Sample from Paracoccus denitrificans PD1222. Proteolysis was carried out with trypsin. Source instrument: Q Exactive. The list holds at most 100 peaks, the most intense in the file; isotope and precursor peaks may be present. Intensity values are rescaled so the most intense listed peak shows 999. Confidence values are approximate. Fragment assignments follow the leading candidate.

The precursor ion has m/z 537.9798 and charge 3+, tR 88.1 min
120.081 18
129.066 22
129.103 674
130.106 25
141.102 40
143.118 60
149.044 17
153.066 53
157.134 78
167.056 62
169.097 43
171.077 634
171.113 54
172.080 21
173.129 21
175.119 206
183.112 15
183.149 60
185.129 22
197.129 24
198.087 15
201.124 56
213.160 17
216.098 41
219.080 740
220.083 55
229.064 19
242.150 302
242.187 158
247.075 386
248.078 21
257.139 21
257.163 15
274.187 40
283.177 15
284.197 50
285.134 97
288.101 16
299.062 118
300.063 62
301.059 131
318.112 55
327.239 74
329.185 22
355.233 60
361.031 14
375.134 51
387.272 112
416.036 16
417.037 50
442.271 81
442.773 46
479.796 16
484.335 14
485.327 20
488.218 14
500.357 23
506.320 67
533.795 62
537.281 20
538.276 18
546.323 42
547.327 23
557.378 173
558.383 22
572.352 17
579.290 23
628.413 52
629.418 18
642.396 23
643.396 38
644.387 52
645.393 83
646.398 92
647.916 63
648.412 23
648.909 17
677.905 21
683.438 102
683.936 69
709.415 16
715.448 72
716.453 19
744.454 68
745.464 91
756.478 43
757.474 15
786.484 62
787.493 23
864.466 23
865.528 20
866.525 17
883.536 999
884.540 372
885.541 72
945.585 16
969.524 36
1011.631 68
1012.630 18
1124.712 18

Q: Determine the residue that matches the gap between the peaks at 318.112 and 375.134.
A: Delta = 57.022; match: glycine (G) (residue mass 57.021).

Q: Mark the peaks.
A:
y1	175.119
y2	274.187
y3	387.272
y4	500.357
y5	557.378
y6	628.413
y7	715.448
y8	786.484
y9	883.536
y9(2+)	442.271
y10	1011.631
y10(2+)	506.320
y11	1124.712
y13(2+)	647.916
y14(2+)	683.438
b2	247.075
b3	318.112
b4	375.134
b5	488.218
y2-NH3	257.163
y9-H2O	865.528
b2-H2O	229.064
a2	219.080
int AG	129.066
int PA-CO	141.102
int GL-CO	143.118
int PA	169.097
int GL	171.113
int SAG-H2O	198.087
int LV	213.160
int SAG	216.098
int AGL	242.150
int LK	242.187
int GLL	284.197
int SAGI	329.185
int AGLL	355.233
a2 isotope	220.083
b2 isotope	248.078
y9(2+) isotope	442.773
y5 isotope	558.383
y6 isotope	629.418
y13(2+) isotope	648.412
y13(2+) 2nd isotope	648.909
y14(2+) isotope	683.936
y7 isotope	716.453
y8 isotope	787.493
y9-H2O isotope	866.525
y9 isotope	884.540
y9 2nd isotope	885.541
y10 isotope	1012.630

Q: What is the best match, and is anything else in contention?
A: DMAGLLKPASAGILVR
Posterior probability: 99%
Alternatives: none
Likely also present: EHGAALLMMMPPYHGAGVLR, 4+, precursor 538.52. Ions: y6 572.352, b6 579.290, y7 709.415, y9 969.524